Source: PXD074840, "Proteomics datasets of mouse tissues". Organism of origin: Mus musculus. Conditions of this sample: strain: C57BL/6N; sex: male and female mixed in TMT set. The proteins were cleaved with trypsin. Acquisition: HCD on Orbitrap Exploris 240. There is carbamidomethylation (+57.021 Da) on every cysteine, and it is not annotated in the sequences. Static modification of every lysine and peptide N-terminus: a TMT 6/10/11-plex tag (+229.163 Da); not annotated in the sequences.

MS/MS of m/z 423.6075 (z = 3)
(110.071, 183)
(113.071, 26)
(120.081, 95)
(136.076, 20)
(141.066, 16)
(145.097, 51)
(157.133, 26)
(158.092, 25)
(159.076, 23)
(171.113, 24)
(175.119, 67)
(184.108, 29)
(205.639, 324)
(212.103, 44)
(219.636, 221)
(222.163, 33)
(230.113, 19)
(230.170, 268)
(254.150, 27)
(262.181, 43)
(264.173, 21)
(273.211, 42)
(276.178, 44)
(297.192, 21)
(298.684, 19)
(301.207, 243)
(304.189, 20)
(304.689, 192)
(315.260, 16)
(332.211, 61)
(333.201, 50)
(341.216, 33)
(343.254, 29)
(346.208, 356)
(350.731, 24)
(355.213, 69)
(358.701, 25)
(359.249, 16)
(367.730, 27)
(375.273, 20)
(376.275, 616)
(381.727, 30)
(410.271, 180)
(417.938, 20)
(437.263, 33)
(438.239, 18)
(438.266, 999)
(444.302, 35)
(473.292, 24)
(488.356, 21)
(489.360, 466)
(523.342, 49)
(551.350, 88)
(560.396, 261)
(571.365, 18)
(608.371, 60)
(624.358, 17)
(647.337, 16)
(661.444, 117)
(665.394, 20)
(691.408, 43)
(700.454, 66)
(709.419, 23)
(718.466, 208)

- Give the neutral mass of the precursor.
  1267.801 Da, which is the difference m/z − 1.00728 multiplied by 3.

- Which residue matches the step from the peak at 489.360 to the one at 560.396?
  The gap amounts to 71.036; the matching residue is alanine (A) at residue mass 71.037.

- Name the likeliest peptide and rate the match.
  AHLGTALK
Assignment confidence: 0.99
Not ruled out: none

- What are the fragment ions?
  b2 at 438.27 | y1 at 376.28 | y2 at 489.36 | b5-H2O^2 at 346.21 | intact tag at 230.17 | y3 at 560.40 | b1 at 301.21 | b2^2 at 219.64 | y5 at 718.47 | b4^2 at 304.69 | immonium H at 110.07 | a2 at 410.27 | y4 at 661.44 | b3 at 551.35 | b5^2 at 355.21 | y5-H2O at 700.45 | b4 at 608.37 | b3^2 at 276.18 | int. GTA-H2O at 212.10 | b5-H2O at 691.41 | a1 at 273.21 | b6-H2O^2 at 381.73 | int. LG at 171.11 | y5-H2O^2 at 350.73 | b5 at 709.42 | int. GT at 159.08 | int. GTA at 230.11 | y1-NH3 at 359.25 | int. GT-H2O at 141.07

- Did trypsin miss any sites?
  The peptide contains none.

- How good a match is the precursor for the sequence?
  Compared with the calculated m/z (423.6079), the error amounts to -0.9 ppm.